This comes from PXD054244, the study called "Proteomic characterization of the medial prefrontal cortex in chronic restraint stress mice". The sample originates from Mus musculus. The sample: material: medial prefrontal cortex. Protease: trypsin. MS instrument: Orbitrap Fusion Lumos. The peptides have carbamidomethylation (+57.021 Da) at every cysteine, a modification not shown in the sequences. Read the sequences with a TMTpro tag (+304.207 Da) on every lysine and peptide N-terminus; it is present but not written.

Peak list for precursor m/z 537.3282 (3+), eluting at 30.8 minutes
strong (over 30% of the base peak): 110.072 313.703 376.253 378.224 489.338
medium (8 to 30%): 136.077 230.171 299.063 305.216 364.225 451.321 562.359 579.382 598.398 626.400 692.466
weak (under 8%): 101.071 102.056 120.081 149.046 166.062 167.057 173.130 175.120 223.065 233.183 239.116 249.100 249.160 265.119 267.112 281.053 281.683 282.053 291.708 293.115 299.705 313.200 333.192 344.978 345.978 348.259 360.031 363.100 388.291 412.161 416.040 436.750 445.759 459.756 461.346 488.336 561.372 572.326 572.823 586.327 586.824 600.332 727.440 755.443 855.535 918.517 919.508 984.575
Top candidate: AIHEYLQK, probability 0.99
Molecular formula: C62[13C]14H122N14[15N]4O19 | Calculated monoisotopic mass: 1608.9485 Da | Cleavages seen: 7 of 7 | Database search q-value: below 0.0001 | Observed mass: 1608.963 Da
Fragment annotation:
101.07: Imm-Q
102.06: Imm-E
110.07: Imm-H
136.08: Imm-Y
239.12: int(HE-CO)
249.10: int(HE-H2O)
265.12: int(EY-CO)
267.11: int(HE)
281.68: y2-NH3^2
293.12: int(EY)
305.22: cleaved tag
313.70: b3^2
348.26: a1
376.25: b1
378.22: b4^2
451.32: y1
459.76: b5^2
461.35: a2
489.34: b2
561.37: y2-H2O
562.36: y2-NH3
579.38: y2
598.40: a3
626.40: b3
692.47: y3
755.44: b4
855.54: y4
984.58: y5